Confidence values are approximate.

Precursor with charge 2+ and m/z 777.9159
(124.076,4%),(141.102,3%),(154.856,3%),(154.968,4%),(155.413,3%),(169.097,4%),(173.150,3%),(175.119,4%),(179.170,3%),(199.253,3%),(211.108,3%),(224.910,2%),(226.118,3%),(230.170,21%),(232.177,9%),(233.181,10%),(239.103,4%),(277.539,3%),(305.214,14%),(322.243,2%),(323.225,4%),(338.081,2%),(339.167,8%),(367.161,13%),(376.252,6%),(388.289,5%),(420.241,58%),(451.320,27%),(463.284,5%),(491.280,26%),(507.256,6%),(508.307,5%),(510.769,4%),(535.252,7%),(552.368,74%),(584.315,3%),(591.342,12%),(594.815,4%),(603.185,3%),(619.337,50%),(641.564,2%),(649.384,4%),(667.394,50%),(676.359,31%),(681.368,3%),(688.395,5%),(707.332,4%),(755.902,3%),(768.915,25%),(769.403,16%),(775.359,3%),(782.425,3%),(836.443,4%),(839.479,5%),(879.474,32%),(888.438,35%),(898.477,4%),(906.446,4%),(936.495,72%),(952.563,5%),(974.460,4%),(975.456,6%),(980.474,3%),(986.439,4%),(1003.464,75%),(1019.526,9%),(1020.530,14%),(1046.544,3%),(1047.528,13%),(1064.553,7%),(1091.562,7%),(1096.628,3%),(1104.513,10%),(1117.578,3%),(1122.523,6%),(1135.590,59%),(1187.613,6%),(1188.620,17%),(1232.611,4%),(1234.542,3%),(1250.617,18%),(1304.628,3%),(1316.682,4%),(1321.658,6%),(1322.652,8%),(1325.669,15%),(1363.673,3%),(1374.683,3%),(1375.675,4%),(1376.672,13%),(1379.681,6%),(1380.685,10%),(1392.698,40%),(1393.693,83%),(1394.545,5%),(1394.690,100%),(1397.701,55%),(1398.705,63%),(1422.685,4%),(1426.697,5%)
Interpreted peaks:
451.320: y1
552.368: y2
667.394: y3
782.425: y4
879.474: y5
936.495: y6
1064.553: y7
1135.590: y8
420.241: b1
491.280: b2
619.337: b3
676.359: b4
888.438: b6
1003.464: b7
1104.513: b8
649.384: y3-H2O
1046.544: y7-H2O
1047.528: y7-NH3
1117.578: y8-H2O
986.439: b7-NH3
463.284: a2
591.342: a3
768.915: p-H2O++
769.403: p-NH3++
305.214: tag ion
Match: [+304.2071]-DAQGPDDTK[+304.2071] (prob. 99%)
Modified residues: a TMTpro tag on the N-terminus and a TMTpro tag on K9 | Monoisotopic mass: 1553.8182 Da | Backbone bonds with an ion: 8 of 8 | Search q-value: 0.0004 | Protein match: Sister chromatid cohesion protein PDS5 homolog B (Pds5b, Q4VA53) | Species: Mus musculus | Precursor neutral mass: 1553.817 Da | Stretches of unproven order: none

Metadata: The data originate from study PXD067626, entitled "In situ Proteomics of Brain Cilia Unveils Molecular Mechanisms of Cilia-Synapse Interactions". organism=Mus musculus. Sample details: extract: streptavidin-enriched biotinylated proteins; fraction: fraction 2. The proteins had been digested by trypsin. Which fragmentation method? HCD.